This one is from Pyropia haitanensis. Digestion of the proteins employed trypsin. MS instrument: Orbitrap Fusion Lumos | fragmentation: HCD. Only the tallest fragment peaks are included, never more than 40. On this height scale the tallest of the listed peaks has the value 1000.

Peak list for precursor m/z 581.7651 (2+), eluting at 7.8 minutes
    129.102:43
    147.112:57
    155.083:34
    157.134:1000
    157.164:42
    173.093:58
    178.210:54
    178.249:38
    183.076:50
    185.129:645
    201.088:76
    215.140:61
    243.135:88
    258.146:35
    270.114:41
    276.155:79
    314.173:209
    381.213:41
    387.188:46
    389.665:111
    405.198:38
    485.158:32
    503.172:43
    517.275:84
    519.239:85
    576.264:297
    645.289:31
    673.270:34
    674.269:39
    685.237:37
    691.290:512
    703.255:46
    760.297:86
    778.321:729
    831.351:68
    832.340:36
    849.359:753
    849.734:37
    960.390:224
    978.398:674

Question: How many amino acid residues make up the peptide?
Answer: Peptide length = 11 residues.

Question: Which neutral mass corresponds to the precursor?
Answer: 1161.516 Da, the result of (m/z minus 1.00728) times 2.

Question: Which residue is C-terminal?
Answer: Residue: lysine (K).

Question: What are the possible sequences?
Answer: ALEASN[Deamidated]GNEEK
Probability: 99%

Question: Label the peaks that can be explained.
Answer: y1 = 147.112, y2 = 276.155, y3 = 405.198, y4 = 519.239, y5 = 576.264, y6 = 691.290, y7 = 778.321, y7(2+) = 389.665, y8 = 849.359, y9 = 978.398, b2 = 185.129, b3 = 314.173, y1-H2O = 129.102, y2-H2O = 258.146, y3-H2O = 387.188, y6-NH3 = 674.269, y8-H2O = 831.351, y8-NH3 = 832.340, y9-H2O = 960.390, a2 = 157.134, internal-EA-CO = 173.093, internal-EA-H2O = 183.076, internal-EA = 201.088, internal-LE-CO = 215.140, internal-LE = 243.135

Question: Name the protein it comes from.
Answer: Multifunctional fusion protein (tsf, M9PRZ8), residues 27 to 37.

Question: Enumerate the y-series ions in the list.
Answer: y1, y2, y3, y4, y5, y6, y7, y8 and y9.

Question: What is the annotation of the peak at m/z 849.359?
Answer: The peak at m/z 849.359 is y8: the last 8 residues (ASNGNEEK), charge 1+.

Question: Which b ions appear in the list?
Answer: b2 and b3.